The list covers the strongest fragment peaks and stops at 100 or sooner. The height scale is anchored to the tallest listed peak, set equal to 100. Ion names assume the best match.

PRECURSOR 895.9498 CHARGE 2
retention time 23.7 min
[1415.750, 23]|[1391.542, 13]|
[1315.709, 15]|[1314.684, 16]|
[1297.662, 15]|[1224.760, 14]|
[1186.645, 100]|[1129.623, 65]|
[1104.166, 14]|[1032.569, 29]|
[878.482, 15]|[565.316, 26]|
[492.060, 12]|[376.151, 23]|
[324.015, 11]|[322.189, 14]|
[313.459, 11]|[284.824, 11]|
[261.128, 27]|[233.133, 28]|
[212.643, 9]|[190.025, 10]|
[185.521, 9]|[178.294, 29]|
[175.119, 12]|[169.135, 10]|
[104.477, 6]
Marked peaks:
* 175.119 = y1
* 233.133 = a2
* 261.128 = b2
* 322.189 = y2
* 376.151 = b3
* 565.316 = y10++
* 1032.569 = y9
* 1129.623 = y10
* 1186.645 = y11
* 1415.750 = y13
What it could be: {"M[Oxidation]LDTQGPPGC[Carbamidomethyl]GLLLFR": "secure, 99%"}
Modified residues: oxidation on M1 and carbamidomethylation on C10; Elemental formula: C78H127N21O23S2; Share of listed intensity explained: 61%; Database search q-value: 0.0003; From protein: TATA box-binding protein-associated factor RNA polymerase I subunit C (TAF1C, Q15572)

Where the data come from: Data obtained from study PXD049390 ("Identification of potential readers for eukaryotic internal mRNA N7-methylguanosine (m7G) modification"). The biological material was derived from Homo sapiens. The sample was digested using trypsin. Acquisition was done on Orbitrap Fusion Lumos.